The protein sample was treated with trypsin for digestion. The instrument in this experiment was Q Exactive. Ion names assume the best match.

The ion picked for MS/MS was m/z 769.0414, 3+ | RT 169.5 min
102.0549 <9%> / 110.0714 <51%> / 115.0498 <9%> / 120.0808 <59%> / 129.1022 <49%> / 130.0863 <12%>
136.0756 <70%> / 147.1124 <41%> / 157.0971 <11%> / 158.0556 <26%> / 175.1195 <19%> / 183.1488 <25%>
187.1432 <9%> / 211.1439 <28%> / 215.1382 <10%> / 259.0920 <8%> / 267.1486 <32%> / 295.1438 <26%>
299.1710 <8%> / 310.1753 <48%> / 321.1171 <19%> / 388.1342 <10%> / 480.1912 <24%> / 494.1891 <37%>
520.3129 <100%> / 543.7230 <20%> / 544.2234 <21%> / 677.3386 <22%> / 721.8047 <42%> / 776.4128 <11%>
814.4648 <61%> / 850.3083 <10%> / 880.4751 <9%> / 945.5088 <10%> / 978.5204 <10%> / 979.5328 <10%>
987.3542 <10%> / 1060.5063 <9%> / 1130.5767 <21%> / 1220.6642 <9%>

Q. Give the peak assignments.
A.
520.3129,y4+
136.0756,Y immonium
110.0714,H immonium
129.1022,y1-H2O+
310.1753,y2+
721.8047,b11++
147.1124,y1+
494.1891,b7++
211.1439,PL internal
158.0556,b1+
183.1488,PL-CO internal
544.2234,b8++ isotope
543.7230,b8++
321.1171,b2+
130.0863,y1-NH3+
776.4128,y13-H2O++
850.3083,b6+
978.5204,y8+
987.3542,b7+

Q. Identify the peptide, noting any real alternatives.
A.
- (+43.01)-NYYHDNHVIQDMLVPLYK (prob. 0.90)

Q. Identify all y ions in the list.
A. y1, y2, y4 and y8.

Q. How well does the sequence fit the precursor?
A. The error is +1.1 ppm relative to the theoretical m/z of 769.0405.